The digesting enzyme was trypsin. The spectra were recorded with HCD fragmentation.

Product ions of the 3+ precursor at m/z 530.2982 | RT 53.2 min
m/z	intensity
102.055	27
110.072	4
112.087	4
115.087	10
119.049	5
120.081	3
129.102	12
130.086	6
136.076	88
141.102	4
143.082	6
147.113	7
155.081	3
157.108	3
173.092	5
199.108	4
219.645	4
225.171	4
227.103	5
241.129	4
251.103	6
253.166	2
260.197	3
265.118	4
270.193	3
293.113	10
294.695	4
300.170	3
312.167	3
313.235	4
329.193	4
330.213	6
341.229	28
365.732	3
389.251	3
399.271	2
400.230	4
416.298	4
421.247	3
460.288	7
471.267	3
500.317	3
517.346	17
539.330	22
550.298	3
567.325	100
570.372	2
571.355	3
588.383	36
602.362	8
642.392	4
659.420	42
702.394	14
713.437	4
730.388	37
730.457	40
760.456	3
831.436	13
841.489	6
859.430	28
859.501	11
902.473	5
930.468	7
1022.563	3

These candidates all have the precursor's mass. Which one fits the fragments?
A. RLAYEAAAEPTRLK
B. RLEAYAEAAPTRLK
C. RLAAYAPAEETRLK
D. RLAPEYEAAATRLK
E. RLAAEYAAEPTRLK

Answer: D, RLAPEYEAAATRLK. The matched b and y ions number 6 for A, 5 for B, 6 for C, 19 for D and 6 for E.

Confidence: 99%
Interpreted peaks: imm E at 102.055; imm R-NH3 at 112.087; int(AA-CO) at 115.087; y1-H2O at 129.102; y1-NH3 at 130.086; imm Y at 136.076; int(AA) at 143.082; y1 at 147.113; int(AT-H2O) at 155.081; int(AT) at 173.092; int(PE-CO) at 199.108; b4^2 at 219.645; int(PE) at 227.103; b2-NH3 at 253.166; y2 at 260.197; int(EY-CO) at 265.118; b2 at 270.193; int(EY) at 293.113; y5^2 at 294.695; a3 at 313.235; int(ATR) at 329.193; y6^2 at 330.213; b3 at 341.229; y7^2 at 365.732; y3-NH3 at 399.271; int(AATR) at 400.230; y3 at 416.298; y8-H2O^2 at 421.247; y4-NH3 at 500.317; y4 at 517.346; a5 at 539.330; b5-NH3 at 550.298; b5 at 567.325; y5-H2O at 570.372; y5-NH3 at 571.355; y5 at 588.383; y6-NH3 at 642.392; y6 at 659.420; a6 at 702.394; y7-NH3 at 713.437; b6 at 730.388; y7 at 730.457; a7 at 831.436; y8-H2O at 841.489; b7 at 859.430; y8 at 859.501; a8 at 902.473; b8 at 930.468; y9 at 1022.563